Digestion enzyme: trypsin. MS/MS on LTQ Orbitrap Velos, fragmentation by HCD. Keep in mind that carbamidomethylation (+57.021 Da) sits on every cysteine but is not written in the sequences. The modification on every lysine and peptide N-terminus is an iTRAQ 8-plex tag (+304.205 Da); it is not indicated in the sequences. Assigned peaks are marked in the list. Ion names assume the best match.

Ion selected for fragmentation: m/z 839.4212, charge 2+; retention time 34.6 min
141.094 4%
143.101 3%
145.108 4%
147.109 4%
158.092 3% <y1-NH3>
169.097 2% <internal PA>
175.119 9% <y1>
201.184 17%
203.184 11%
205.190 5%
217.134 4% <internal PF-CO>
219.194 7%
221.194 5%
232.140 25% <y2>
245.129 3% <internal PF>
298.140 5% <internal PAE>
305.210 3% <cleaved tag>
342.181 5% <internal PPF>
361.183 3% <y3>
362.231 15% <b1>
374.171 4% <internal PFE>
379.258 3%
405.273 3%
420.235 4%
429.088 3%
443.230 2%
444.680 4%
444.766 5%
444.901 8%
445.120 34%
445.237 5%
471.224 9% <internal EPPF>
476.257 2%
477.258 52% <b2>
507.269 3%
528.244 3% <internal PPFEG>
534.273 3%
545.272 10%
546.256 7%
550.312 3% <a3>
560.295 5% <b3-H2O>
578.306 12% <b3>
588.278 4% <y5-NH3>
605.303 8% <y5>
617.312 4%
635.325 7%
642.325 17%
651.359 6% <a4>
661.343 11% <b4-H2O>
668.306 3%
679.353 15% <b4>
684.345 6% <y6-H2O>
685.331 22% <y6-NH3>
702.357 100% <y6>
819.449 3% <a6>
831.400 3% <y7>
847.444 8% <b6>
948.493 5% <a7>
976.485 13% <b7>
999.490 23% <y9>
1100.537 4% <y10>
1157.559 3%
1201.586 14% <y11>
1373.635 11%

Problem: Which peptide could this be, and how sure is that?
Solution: GDTTPAEPPFEGR [firm, 99%]